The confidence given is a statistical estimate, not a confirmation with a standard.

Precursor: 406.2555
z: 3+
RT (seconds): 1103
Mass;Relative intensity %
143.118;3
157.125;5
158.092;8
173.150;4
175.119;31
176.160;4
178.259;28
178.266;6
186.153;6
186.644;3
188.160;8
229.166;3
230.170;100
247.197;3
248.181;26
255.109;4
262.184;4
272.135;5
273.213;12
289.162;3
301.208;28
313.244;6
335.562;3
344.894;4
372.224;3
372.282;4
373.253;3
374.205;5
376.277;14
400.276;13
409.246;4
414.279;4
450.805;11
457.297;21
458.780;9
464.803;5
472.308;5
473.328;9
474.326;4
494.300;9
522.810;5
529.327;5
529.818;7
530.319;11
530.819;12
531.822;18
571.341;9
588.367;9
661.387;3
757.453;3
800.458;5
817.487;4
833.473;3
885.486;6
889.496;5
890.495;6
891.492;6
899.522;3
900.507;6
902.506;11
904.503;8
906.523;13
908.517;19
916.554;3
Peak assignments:
- 175.12: y1+ +R
- 289.16: y2+ +N
- 817.49: y5+ +GNK[TMT6plex]
- 409.25: y5++
- 916.55: y6+ +V
- 458.78: y6++
- 301.21: b1+ +[TMT6plex]-A
- 400.28: b2+ +V
- 457.30: b3+ +G
- 571.34: b4+ +N
- 464.80: b5++ +K[TMT6plex]
- 158.09: y1-NH3+
- 272.14: y2-NH3+
- 372.22: y4-NH3++
- 800.46: y5-NH3+
- 899.52: y6-NH3+
- 273.21: a1+
- 372.28: a2+
- 529.33: int GNK[TMT6plex]
- 230.17: cleaved tag
Sequences that fit: {"[TMT6plex]-AVGNK[TMT6plex]NR": 0.99}
Calculated mass: 1215.7453 Da; Precursor error: -0.6 ppm; Cleavages seen: 6 of 6; Measured neutral mass: 1215.745 Da

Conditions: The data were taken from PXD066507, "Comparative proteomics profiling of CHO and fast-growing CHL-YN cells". Taxonomy: Cricetulus griseus. The sample: tmt channels: CHO-K1-IgG cells, CHL-YN-IgG cells, lung tissue (triplicates); fraction: 12. Proteins were cut into peptides with trypsin. MS2 spectra: HCD, acquired on Orbitrap Fusion Lumos.